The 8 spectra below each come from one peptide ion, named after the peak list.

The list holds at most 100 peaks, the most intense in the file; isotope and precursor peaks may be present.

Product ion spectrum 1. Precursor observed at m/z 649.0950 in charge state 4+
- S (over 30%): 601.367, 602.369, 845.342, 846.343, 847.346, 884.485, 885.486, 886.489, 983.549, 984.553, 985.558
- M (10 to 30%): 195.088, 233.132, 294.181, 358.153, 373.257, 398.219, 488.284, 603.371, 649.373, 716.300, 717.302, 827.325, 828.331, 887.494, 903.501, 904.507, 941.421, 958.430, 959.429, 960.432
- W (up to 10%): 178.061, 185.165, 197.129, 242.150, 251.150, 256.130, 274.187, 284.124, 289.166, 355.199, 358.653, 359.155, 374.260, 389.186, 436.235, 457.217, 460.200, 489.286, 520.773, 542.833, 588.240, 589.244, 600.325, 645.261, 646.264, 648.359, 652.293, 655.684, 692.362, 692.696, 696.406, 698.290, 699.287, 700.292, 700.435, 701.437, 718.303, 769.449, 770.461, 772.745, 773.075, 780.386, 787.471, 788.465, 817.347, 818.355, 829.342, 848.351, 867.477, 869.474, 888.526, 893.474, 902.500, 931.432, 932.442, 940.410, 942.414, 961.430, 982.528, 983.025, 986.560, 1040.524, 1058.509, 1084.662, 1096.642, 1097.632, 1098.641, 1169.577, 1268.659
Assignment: M(ox)LQIQPEKDIIVEFIKNEDFK (90%)
PTMs: oxidation on M1
Intensity explained: 9%
Neutral mass: 2592.351 Da
Interpreted peaks: 197.129 b2-CH4SO; 233.132 a2; 294.181 y2; 389.186 b3; 520.773 y8 2+; 652.293 y5; 780.386 y6; 869.474 y14 2+; 893.474 y7; 982.528 y16 2+; 983.025 y16 2+ M+1; 1040.524 y8; 1169.577 y9; 1268.659 y10

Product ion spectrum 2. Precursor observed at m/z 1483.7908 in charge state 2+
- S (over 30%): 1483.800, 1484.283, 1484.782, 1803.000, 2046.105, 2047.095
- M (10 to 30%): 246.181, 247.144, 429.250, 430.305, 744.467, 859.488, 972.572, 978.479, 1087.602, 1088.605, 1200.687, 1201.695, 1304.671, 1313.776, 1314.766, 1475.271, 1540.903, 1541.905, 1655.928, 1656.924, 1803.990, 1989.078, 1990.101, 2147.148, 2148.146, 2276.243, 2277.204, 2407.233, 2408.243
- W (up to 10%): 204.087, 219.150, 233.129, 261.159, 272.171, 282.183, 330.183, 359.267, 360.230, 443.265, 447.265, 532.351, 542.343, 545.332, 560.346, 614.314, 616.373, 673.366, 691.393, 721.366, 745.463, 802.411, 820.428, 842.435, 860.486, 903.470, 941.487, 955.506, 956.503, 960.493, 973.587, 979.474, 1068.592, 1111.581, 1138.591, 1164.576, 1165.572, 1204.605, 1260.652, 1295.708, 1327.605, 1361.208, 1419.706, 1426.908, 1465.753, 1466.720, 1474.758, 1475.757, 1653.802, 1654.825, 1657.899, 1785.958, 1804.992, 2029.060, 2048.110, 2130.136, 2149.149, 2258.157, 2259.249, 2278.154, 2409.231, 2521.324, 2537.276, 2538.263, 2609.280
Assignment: VFLSLMETGWFDNLLLDIDKADAIVK (99%)
PTMs: none
Intensity explained: 59%
Neutral mass: 2965.567 Da
Interpreted peaks: 219.150 a2; 246.181 y2; 247.144 b2; 261.159 int. FL; 359.267 y3; 360.230 b3; 429.250 b4-H2O; 430.305 y4; 447.265 b4; 532.351 a5; 542.343 b5-H2O; 545.332 y5; 560.346 b5; 616.373 y6; 673.366 b6-H2O; 691.393 b6; 744.467 y7; 745.463 y7 M+1; 802.411 b7-H2O; 820.428 b7; 859.488 y8; 860.486 y8 M+1; 903.470 b8-H2O; 960.493 b9-H2O; 972.572 y9; 1087.602 y10; 1088.605 y10 M+1; 1138.591 y20 2+; 1164.576 b10; 1165.572 b10 M+1; 1200.687 y11; 1201.695 y11 M+1; 1260.652 y22 2+; 1304.671 b23 2+; 1313.776 y12; 1474.758 precursor-H2O 2+; 1475.271 precursor-H2O 2+ M+1; 1540.903 y14; 1541.905 y14 M+1; 1653.802 b14; 1655.928 y15; 1656.924 y15 M+1; 1785.958 y16-NH3; 1803.000 y16; 1803.990 y16 M+1; 1804.992 y16 M+2; 1989.078 y17; 2029.060 y18-NH3; 2046.105 y18; 2047.095 y18 M+1; 2048.110 y18 M+2; 2130.136 y19-NH3; 2147.148 y19; 2148.146 y19 M+1; 2149.149 y19 M+2; 2258.157 y20-H2O; 2407.233 y21; 2408.243 y21 M+1; 2409.231 y21 M+2; 2537.276 b22; 2538.263 b22 M+1

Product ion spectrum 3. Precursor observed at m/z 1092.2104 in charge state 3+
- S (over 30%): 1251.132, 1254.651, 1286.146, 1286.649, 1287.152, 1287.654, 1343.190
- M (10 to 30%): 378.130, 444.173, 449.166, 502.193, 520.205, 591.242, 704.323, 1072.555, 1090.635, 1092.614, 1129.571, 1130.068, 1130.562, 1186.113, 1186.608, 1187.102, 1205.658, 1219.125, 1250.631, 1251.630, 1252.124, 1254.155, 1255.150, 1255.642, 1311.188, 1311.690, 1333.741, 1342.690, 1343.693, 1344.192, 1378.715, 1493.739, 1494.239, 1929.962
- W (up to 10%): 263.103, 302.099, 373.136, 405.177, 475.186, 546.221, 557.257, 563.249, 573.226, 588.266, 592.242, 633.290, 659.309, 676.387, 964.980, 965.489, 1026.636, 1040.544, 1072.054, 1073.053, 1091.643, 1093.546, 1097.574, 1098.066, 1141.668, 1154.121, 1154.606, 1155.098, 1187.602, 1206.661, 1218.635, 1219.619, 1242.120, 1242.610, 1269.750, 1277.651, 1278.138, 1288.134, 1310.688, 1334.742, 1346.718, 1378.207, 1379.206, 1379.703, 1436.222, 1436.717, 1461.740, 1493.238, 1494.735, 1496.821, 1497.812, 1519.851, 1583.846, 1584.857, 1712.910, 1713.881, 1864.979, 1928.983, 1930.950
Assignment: AAFDDAIAELDTLSEESYKDSTLIM(ox)QLLR (99%)
PTMs: oxidation on M25
Intensity explained: 82%
Neutral mass: 3273.609 Da
Interpreted peaks: 302.099 int. DDA; 378.130 int. FDD; 405.177 b4; 449.166 int. AFDD; 502.193 b5-H2O; 520.205 b5; 563.249 a6; 573.226 b6-H2O; 591.242 b6; 592.242 b6 M+1; 676.387 y5; 704.323 b7; 964.980 y16 2+; 965.489 y16 2+ M+1; 1026.636 y9-CH4SO; 1072.054 y18 2+; 1072.555 y18 2+ M+1; 1073.053 y18 2+ M+2; 1097.574 y19-CH4SO 2+; 1098.066 y19-CH4SO 2+ M+1; 1129.571 y19 2+; 1130.068 y19 2+ M+1; 1130.562 y19 2+ M+2; 1186.113 y20 2+; 1186.608 y20 2+ M+1; 1187.102 y20 2+ M+2; 1187.602 y20 2+ M+3; 1205.658 y10; 1206.661 y10 M+1; 1218.635 y21-CH4SO 2+; 1250.631 y21 2+; 1251.132 y21 2+ M+1; 1251.630 y21 2+ M+2; 1252.124 y21 2+ M+3; 1254.155 y22-CH4SO 2+; 1254.651 y22-CH4SO 2+ M+1; 1255.150 y22-CH4SO 2+ M+2; 1255.642 y22-CH4SO 2+ M+3; 1269.750 y11-CH4SO; 1277.651 y22-NH3 2+; 1286.146 y22 2+; 1286.649 y22 2+ M+1; 1287.152 y22 2+ M+2; 1287.654 y22 2+ M+3; 1310.688 y23-CH4SO 2+; 1311.188 y23-CH4SO 2+ M+1; 1311.690 y23-CH4SO 2+ M+2; 1333.741 y11; 1334.742 y11 M+1; 1342.690 y23 2+; 1343.190 y23 2+ M+1; 1343.693 y23 2+ M+2; 1344.192 y23 2+ M+3; 1378.207 y24 2+; 1378.715 y24 2+ M+1; 1379.206 y24 2+ M+2; 1379.703 y24 2+ M+3; 1493.238 y26 2+; 1493.739 y26 2+ M+1; 1494.239 y26 2+ M+2; 1494.735 y26 2+ M+3; 1496.821 y12; 1497.812 y12 M+1; 1519.851 y13-CH4SO; 1583.846 y13; 1584.857 y13 M+1; 1712.910 y14; 1864.979 y16-CH4SO; 1928.983 y16

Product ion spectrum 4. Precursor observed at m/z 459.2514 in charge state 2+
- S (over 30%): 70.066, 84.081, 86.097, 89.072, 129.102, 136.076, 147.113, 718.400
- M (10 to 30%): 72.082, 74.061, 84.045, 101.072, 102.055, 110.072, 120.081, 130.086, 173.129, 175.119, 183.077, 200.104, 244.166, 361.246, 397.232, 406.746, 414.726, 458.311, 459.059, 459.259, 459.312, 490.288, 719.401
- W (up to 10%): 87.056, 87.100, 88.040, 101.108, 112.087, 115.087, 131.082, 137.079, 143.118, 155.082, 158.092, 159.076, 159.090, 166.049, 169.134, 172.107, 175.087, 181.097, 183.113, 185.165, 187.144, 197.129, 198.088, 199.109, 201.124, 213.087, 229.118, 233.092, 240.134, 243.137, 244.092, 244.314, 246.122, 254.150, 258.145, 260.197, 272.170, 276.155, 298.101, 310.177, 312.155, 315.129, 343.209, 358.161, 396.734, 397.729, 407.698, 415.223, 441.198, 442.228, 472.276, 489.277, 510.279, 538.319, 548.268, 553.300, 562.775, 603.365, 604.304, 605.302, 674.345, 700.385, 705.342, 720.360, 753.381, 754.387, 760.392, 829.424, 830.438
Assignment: AQDIETLK (99%)
PTMs: none
Intensity explained: 47%
Neutral mass: 916.488 Da
Interpreted peaks: 74.061 Imm-T; 84.045 Imm-E-H2O; 84.081 Imm-K-NH3; 86.097 Imm-L/I; 87.100 Imm-L/I M+1; 88.040 Imm-D; 101.072 Imm-Q; 101.108 Imm-K; 102.055 Imm-E; 129.102 y1-H2O; 130.086 y1-NH3; 147.113 y1; 172.107 a2; 183.077 b2-NH3; 200.104 b2; 260.197 y2; 298.101 b3-NH3; 315.129 b3; 358.161 int. DIE; 361.246 y3; 414.726 y7-H2O 2+; 415.223 y7-NH3 2+; 472.276 y4-H2O; 490.288 y4; 700.385 y6-H2O; 718.400 y6; 719.401 y6 M+1; 753.381 b7-H2O; 829.424 y7-NH3

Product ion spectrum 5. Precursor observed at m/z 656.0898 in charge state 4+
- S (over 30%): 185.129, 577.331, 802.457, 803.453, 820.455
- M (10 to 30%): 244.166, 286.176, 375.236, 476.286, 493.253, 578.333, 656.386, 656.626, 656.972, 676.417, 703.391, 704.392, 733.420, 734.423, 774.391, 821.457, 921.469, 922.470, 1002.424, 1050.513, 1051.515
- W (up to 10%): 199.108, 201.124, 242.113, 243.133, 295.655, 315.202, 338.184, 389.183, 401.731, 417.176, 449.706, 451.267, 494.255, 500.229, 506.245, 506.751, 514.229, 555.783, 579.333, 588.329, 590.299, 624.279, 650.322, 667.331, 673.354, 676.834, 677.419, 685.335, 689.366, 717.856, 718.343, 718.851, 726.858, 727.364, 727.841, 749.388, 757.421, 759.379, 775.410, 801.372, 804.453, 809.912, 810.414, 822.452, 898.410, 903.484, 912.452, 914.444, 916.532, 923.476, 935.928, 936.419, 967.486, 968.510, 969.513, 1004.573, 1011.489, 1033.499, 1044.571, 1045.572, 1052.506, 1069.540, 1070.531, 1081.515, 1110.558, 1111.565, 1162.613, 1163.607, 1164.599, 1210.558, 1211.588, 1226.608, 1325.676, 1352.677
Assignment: LATPTYGDLNHLVSATM(ox)SGVTTSLR (99%)
PTMs: oxidation on M17
Intensity explained: 36%
Neutral mass: 2620.330 Da
Interpreted peaks: 185.129 b2; 199.108 int. TP; 201.124 int. VT; 286.176 b3; 375.236 y3; 476.286 y4; 577.331 y5; 578.333 y5 M+1; 579.333 y5 M+2; 689.366 b13-H2O 2+; 733.420 y7; 734.423 y7 M+1; 801.372 b8-H2O; 820.455 y8; 821.457 y8 M+1; 967.486 y9; 1069.540 y20 2+; 1162.613 y12-CH4SO; 1163.607 y12-CH4SO M+1; 1226.608 y12; 1325.676 y13

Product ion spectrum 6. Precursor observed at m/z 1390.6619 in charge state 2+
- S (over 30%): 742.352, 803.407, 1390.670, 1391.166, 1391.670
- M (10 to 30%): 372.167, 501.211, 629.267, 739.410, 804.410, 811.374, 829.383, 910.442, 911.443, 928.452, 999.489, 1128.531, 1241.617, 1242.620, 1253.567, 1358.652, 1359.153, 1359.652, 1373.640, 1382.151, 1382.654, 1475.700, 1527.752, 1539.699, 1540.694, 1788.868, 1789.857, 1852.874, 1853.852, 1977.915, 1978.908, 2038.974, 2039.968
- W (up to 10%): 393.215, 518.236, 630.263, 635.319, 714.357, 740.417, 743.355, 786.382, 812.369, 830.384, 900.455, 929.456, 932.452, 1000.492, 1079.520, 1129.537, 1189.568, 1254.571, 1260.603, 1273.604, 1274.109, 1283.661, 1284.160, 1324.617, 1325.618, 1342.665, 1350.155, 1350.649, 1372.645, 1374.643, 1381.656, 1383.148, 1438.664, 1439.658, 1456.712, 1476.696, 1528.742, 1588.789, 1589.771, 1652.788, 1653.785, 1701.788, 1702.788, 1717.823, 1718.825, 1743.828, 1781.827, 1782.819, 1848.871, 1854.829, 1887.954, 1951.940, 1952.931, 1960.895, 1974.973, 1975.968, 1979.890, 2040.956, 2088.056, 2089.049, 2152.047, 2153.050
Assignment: AYHEQLTVAEITNAC(cam)FEPANQM(ox)VK (90%)
PTMs: carbamidomethylation on C15 and oxidation on M22
Intensity explained: 38%
Neutral mass: 2779.309 Da
Interpreted peaks: 372.167 b3; 393.215 y3; 501.211 b4; 629.267 b5; 635.319 y5; 714.357 a6; 739.410 y7-CH4SO; 740.417 y7-CH4SO M+1; 742.352 b6; 743.355 b6 M+1; 786.382 y7-NH3; 803.407 y7; 804.410 y7 M+1; 811.374 y14-NH3 2+; 932.452 y8; 1079.520 y9; 1273.604 y22 2+; 1274.109 y22 2+ M+1; 1358.652 precursor-CH4SO 2+; 1359.153 precursor-CH4SO 2+ M+1; 1359.652 precursor-CH4SO 2+ M+2; 1381.656 precursor-H2O 2+; 1382.151 precursor-NH3 2+; 1382.654 precursor-NH3 2+ M+1; 1383.148 precursor-NH3 2+ M+2; 1701.788 b15; 1702.788 b15 M+1; 1848.871 b16; 1960.895 b17-NH3; 1974.973 y18-CH4SO; 1975.968 y18-CH4SO M+1; 1977.915 b17; 1978.908 b17 M+1; 2038.974 y18; 2039.968 y18 M+1; 2040.956 y18 M+2; 2088.056 y19-CH4SO; 2089.049 y19-CH4SO M+1; 2152.047 y19; 2153.050 y19 M+1

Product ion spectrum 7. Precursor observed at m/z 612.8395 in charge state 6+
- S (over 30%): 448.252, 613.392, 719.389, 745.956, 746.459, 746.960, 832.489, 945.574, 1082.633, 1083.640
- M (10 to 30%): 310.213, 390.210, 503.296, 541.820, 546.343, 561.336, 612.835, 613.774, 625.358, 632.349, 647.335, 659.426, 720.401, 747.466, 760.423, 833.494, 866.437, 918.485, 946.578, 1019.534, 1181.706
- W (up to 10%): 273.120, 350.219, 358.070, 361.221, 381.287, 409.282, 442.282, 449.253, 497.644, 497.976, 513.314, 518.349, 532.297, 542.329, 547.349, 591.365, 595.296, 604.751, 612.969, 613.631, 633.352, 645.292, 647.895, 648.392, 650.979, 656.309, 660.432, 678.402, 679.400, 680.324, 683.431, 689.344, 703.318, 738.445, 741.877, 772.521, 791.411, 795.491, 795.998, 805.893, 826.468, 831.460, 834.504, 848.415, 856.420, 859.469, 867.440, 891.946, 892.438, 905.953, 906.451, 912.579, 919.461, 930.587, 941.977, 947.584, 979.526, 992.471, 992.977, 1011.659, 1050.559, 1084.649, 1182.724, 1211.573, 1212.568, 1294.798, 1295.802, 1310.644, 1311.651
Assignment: NSATEAAKPAKPDEKGEMQVVPVLVHLLSAISSVR (90%)
PTMs: none
Intensity explained: 54%
Neutral mass: 3670.993 Da
Interpreted peaks: 273.120 b3; 310.213 int. PVL; 350.219 int. LVH; 361.221 y3; 409.282 int. VPVL; 448.252 y4; 449.253 y4 M+1; 497.644 y14 3+; 497.976 y14 3+ M+1; 541.820 y10 2+; 546.343 int. PVLVH; 547.349 int. PVLVH M+1; 561.336 y5; 591.365 y11 2+; 612.835 precursor 6+; 645.292 b7; 647.895 y12 2+; 648.392 y12 2+ M+1; 659.426 int. PVLVHL; 660.432 int. PVLVHL M+1; 745.956 y14 2+; 746.459 y14 2+ M+1; 746.960 y14 2+ M+2; 747.466 y14 2+ M+3; 795.491 y15 2+; 795.998 y15 2+ M+1; 832.489 y8; 833.494 y8 M+1; 834.504 y8 M+2; 945.574 y9; 946.578 y9 M+1; 947.584 y9 M+2; 992.471 b19 2+; 992.977 b19 2+ M+1; 1082.633 y10; 1083.640 y10 M+1; 1084.649 y10 M+2; 1181.706 y11; 1294.798 y12; 1295.802 y12 M+1

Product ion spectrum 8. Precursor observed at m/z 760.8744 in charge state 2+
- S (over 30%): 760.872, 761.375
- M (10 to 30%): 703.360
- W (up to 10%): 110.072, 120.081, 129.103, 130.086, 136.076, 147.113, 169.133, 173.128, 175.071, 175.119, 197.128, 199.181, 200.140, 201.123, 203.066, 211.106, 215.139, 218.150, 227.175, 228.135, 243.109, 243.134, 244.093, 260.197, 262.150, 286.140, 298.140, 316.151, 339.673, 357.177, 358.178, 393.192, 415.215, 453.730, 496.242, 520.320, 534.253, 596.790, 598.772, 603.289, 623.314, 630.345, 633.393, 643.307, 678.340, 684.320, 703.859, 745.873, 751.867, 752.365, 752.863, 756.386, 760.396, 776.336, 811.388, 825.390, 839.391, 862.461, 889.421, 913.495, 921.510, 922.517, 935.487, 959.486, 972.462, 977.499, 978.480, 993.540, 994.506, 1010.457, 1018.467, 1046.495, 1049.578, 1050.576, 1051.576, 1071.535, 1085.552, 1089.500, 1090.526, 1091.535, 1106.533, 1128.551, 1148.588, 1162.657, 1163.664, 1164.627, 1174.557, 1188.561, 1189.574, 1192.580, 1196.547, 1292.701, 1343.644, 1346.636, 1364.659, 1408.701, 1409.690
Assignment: DSIVAELDREMSR (99%)
PTMs: none
Intensity explained: 65%
Neutral mass: 1519.734 Da
Interpreted peaks: 175.071 a2; 175.119 y1; 203.066 b2; 262.150 y2; 298.140 b3-H2O; 316.151 b3; 393.192 y3; 415.215 b4; 453.730 y7 2+; 603.289 y10 2+; 678.340 y5; 703.360 y12 2+; 703.859 y12 2+ M+1; 751.867 precursor-H2O 2+; 752.365 precursor-NH3 2+; 752.863 precursor-NH3 2+ M+1; 760.872 precursor 2+; 761.375 precursor 2+ M+1; 776.336 y6-NH3; 825.390 b8-H2O; 889.421 y7-NH3; 1018.467 y8-NH3; 1089.500 y9-NH3; 1106.533 y9; 1128.551 b10; 1188.561 y10-NH3; 1189.574 y10-NH3 M+1; 1346.636 b12

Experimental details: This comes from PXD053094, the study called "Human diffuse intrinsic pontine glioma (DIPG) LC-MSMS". Source organism: Homo sapiens. Experimental condition: material: anti-Flag immunoprecipitate from whole-cell lysate; extract: Flag affinity pull-down, SDS-PAGE gel bands. Cleavage enzyme: trypsin. The spectra come from Q Exactive HF, and fragmentation was by HCD.